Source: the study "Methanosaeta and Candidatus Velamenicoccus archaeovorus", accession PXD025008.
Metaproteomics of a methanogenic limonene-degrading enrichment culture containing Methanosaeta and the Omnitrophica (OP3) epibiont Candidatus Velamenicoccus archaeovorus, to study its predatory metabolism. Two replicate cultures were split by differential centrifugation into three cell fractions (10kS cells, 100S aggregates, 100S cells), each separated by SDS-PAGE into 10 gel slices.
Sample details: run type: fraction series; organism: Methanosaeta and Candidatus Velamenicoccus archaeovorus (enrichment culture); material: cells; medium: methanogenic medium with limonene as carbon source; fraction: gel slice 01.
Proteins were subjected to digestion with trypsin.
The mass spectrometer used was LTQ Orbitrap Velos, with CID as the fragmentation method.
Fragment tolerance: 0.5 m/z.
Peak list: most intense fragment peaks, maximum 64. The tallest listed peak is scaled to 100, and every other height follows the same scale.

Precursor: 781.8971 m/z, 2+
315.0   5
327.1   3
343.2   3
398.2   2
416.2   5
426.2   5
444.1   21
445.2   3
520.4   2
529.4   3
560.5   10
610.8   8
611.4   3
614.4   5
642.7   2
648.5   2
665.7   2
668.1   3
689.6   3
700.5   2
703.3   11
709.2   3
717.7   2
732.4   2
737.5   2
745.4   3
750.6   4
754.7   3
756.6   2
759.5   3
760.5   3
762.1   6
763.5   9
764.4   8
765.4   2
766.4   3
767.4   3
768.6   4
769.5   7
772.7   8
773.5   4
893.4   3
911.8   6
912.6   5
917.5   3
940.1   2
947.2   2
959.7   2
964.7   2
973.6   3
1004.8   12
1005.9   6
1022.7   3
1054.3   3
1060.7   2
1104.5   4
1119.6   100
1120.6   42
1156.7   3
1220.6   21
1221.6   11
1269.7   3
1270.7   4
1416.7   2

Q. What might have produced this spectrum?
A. GADVTPEMNQLLFK
Confidence in the match: very strong
Competing matches: none

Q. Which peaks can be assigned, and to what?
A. 1119.6: y9, 1120.6: y9 M+1, 1220.6: y10, 444.1: b5, 1221.6: y10 M+1, 560.5: y9++, 772.7: parent-H2O++, 610.8: y10++, 426.2: b5-H2O, 315.0: a4, 416.2: a5, 1269.7: b12, 445.2: b5 M+1, 343.2: b4, 893.4: y7, 1156.7: b11, 745.4: y6-NH3, 520.4: y4, 648.5: y5

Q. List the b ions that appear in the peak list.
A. b4, b5, b11 and b12.